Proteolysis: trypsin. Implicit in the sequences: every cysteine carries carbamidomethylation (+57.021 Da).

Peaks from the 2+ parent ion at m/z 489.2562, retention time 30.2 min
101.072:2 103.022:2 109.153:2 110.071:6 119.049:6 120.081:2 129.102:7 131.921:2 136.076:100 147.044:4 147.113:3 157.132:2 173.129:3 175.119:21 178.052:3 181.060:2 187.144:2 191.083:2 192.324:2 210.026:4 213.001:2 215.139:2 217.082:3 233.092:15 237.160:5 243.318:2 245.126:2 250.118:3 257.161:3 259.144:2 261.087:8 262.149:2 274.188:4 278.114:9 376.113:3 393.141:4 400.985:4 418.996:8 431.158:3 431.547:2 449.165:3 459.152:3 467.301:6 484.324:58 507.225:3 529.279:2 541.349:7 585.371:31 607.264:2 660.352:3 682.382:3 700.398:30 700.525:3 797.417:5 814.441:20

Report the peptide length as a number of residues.
8 residues.

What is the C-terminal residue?
Arginine, symbol R.

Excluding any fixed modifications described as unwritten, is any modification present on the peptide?
No modifications to list.

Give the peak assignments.
immonium Y 136.076, y1 175.119, int DT 217.082, a2 250.118, y2-NH3 257.161, b2-NH3 261.087, y2 274.188, b2 278.114, b3-NH3 376.113, b3 393.141, y4-NH3 467.301, y4 484.324, y5 585.371, y6-H2O 682.382, y6 700.398, y7-NH3 797.417, y7 814.441

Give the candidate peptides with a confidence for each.
* YNDTPIVR | firm

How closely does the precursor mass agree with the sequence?
Compared with the calculated m/z (489.2562), the error amounts to +0.1 ppm.

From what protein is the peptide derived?
Metabotropic glutamate receptor 7 (Grm7, Q68ED2, Mus musculus), residues 615 to 622; number of other genes with the same peptide: 4.